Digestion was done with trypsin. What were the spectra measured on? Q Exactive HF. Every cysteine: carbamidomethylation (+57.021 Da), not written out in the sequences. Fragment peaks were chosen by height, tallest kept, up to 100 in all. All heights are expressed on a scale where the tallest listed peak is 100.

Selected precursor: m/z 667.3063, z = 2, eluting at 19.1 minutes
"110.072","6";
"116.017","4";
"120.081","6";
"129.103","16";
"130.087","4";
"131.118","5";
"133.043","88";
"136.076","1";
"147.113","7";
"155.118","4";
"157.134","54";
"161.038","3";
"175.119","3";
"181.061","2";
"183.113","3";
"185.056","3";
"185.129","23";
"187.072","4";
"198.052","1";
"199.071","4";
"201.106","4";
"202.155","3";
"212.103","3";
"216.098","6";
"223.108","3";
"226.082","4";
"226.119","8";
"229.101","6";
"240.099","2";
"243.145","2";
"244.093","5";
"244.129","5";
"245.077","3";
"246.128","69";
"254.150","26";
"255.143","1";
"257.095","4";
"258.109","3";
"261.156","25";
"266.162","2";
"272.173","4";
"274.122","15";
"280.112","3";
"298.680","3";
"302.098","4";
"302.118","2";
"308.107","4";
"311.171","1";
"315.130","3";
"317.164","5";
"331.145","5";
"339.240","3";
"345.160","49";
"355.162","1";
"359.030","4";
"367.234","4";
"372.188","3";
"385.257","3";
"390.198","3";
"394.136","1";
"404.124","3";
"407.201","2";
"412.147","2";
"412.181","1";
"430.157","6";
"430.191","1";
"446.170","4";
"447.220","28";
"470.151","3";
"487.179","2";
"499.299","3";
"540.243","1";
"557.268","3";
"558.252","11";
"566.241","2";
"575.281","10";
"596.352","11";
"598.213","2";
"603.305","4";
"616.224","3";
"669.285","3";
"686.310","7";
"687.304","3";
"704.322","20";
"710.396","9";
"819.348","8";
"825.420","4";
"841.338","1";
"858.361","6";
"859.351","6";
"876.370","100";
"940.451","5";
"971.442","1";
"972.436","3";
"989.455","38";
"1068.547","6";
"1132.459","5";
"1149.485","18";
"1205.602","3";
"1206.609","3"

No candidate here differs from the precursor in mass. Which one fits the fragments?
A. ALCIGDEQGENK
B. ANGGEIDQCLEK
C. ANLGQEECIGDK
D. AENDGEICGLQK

Option A. b and y ions matched to peaks: 12 for A, 1 for B, 1 for C and 5 for D.

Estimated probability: 99%
Assigned peaks: y1 (147.113), y2 (261.156), y3 (390.198), y4 (447.220), y5 (575.281), y6 (704.322), y7 (819.348), y8 (876.370), y9 (989.455), y10 (1149.485), b2 (185.129), b3 (345.160), y1-H2O (129.103), y1-NH3 (130.087), y2-H2O (243.145), y2-NH3 (244.129), y3-H2O (372.188), y4-NH3 (430.191), y5-H2O (557.268), y5-NH3 (558.252), y6-H2O (686.310), y8-H2O (858.361), y8-NH3 (859.351), y9-H2O (971.442), y9-NH3 (972.436), y10-NH3 (1132.459), y10-H2O²⁺ (566.241), a2 (157.134), a3 (317.164), internal-GE (187.072), internal-EN-CO (216.098), internal-EN-H2O (226.082), internal-EQ-H2O (240.099), internal-EN (244.093), internal-DE (245.077), internal-LC-CO (246.128), internal-EQ (258.109), internal-LC (274.122), internal-GDE (302.098), internal-EQG (315.130), internal-CIG (331.145), internal-GDEQ (430.157), internal-CIGD (446.170), imm C(cam) (133.043)